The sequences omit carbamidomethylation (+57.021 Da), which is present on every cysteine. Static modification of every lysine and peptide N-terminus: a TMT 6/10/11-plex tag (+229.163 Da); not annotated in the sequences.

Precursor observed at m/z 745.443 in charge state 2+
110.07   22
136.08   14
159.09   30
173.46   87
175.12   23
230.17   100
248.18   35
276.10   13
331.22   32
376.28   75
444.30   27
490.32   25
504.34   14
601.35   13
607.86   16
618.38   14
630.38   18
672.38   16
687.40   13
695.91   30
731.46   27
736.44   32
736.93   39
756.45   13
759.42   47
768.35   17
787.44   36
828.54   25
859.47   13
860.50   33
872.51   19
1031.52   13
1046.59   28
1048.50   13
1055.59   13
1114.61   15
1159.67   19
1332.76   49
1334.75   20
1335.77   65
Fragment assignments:
376.28,y1 +K
490.32,y2 +N
618.38,y3 +Q
731.46,y4 +I
860.50,y5 +E
1046.59,y6 +W
1159.67,y7 +L
331.22,b1 +T
444.30,b2 +L
630.38,b3 +W
759.42,b4 +E
872.51,b5 +I
1114.61,b7 +QN
601.35,y3-NH3
736.44,parent-H2O^2
736.93,parent-NH3^2
159.09,Imm-W
230.17,cleaved tag
Sequence: TLWEIQNK, firm, 99%
Calculated monoisotopic mass: 1488.8706 Da; Share of listed intensity explained: 51%; Backbone bonds with an ion: 7 of 7

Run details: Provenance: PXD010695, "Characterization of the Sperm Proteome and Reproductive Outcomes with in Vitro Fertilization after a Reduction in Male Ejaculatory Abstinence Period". Taxon: Homo sapiens. Conditions of this sample: material: sperm from semen; clinical group: normal. The proteins were cleaved with trypsin. Instrument: Orbitrap Fusion, HCD.